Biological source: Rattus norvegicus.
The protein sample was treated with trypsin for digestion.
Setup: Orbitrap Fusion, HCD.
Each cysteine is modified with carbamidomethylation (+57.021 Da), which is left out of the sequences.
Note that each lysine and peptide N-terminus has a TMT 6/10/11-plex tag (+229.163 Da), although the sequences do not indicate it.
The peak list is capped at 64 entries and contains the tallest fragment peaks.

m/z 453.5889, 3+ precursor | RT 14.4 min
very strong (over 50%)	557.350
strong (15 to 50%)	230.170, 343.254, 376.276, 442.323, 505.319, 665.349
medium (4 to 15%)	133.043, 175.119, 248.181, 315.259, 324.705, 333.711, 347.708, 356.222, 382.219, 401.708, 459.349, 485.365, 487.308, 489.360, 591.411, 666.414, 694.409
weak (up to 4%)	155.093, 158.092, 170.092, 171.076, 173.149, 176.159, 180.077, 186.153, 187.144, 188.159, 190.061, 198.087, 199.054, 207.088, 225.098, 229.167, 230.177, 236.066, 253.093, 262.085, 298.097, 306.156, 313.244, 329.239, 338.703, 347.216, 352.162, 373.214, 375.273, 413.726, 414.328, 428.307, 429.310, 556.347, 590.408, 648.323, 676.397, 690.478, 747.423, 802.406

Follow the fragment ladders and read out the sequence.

The precursor ion at m/z 453.5889 carries charge 3+, so its neutral mass is 1357.745 Da.

y fragments, read from the C-terminus, starting with one water and one proton (19.018):
y1 376.276: +357.258 = K(+229.16)
y2 505.319: +129.043 = E
y3 665.349: +160.030 = C(+57.02)
y4 802.406: +137.057 = H
How far from the last y ion to MH+? 556.35 = a stretch of undetermined residues

b ladder, read from the N-terminal end, beginning with a proton (1.007):
b1 343.254: +342.247 = L/I with the terminal +229.16
b2 442.323: +99.069 = V
b3 557.350: +115.027 = D
b4 694.409: +137.059 = H
Delta (MH+ - H2O - last b): 646.33 = a stretch of undetermined residues

Peptide: IVDHCEK | calculated mass: 1357.743 Da. Telling L from I takes more than these masses.

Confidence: 99%
Peak identities: 376.28 y1, 505.32 y2, 665.35 y3, 802.41 y4, 401.71 y4++, 343.25 b1, 442.32 b2, 557.35 b3, 694.41 b4, 347.71 b4++, 487.31 y2-H2O, 648.32 y3-NH3, 676.40 b4-H2O, 338.70 b4-H2O++, 315.26 a1, 414.33 a2, 666.41 a4, 225.10 internal-DH-CO, 253.09 internal-DH, 298.10 internal-HC, 352.16 internal-VDH, 133.04 imm C(cam), 230.17 tag ion